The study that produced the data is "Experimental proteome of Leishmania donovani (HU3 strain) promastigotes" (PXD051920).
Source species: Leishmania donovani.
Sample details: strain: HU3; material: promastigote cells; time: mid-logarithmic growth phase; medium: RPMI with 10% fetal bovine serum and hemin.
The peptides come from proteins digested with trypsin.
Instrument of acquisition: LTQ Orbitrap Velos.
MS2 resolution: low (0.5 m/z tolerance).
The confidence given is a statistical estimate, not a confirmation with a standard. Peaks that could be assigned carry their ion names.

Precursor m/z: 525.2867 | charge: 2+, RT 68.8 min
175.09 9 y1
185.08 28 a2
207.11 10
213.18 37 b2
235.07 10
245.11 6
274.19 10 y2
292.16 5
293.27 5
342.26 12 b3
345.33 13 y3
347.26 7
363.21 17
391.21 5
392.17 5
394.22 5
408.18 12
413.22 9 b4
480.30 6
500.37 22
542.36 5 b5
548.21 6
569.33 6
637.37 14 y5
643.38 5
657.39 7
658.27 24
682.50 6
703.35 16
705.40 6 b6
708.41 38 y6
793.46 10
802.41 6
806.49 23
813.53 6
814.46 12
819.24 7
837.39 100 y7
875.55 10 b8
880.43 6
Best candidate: VIEAEYAVR (prob. 99%)
Molecular formula: C47H76N12O15
Explained intensity: 53%
Bonds covered: 7 of 8
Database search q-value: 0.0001